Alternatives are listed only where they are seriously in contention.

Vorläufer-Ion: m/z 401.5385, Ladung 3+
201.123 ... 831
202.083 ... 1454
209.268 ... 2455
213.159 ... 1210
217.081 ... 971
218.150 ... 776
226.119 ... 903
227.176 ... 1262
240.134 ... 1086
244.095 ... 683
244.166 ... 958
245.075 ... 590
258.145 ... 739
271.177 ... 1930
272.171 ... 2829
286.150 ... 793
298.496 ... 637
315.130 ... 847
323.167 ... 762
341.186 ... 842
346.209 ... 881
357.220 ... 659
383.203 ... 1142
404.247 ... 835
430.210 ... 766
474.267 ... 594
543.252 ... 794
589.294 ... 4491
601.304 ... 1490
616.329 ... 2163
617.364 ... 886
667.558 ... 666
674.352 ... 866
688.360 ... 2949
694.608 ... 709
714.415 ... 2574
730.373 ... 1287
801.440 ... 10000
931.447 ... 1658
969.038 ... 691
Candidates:
1) SAISNNPDKEK: 90%
Modifications: none
Matched intensity: 14%
Bond coverage: 4 of 10
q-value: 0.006
Residues whose order the peaks leave open: S1-I3, S4-N5, P7-D8, K9-K11
Assignments:
ion	m/z
y(3)	404.247
y(5)	616.329
y(6)	730.373
y(8)	931.447
y(2)-H2O	258.145
b(4)-H2O	341.186
a(3)	244.166

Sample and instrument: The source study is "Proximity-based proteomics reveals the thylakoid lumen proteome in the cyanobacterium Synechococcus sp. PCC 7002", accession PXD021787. The study covers Synechococcus sp. and Picosynechococcus sp. PCC 7002. Sample conditions: strain: PCC 7002; material: cells; medium: A+ medium, 37 °C, continuous light; treatment: biotin-phenol 2.5 mM 30 min then H2O2 10 mM 1 min (APEX2 labelling); extract: streptavidin enrichment of biotinylated proteins, on-bead trypsin digest. Digestion was done with trypsin. The instrument in this experiment was Q Exactive HF-X. Fragments with a clear isotope pattern were recalculated as singly charged ions.